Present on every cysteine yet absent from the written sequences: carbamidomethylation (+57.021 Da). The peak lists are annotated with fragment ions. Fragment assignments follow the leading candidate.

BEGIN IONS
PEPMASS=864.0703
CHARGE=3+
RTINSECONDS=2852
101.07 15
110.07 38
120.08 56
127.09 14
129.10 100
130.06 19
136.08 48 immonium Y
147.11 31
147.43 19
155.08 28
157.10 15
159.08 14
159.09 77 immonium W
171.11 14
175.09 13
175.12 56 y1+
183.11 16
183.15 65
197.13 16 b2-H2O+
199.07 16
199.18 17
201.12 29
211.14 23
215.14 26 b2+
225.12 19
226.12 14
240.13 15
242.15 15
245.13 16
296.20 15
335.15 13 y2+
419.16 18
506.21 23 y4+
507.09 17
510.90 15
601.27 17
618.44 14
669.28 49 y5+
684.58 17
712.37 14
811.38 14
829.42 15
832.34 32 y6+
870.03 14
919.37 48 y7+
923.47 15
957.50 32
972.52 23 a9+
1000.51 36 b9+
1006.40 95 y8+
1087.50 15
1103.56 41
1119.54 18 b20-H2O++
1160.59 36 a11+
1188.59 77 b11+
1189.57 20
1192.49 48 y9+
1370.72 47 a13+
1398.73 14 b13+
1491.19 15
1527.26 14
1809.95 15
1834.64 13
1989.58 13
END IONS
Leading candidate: ITIRELGGCMGPIWSSYYGNCR 99%
Elemental formula: C112H172N32O33S3
Mass error: -1.4 ppm
Explained intensity: 44%

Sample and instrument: MS2 fragmentation method: HCD. Sample: chemically synthesised peptides.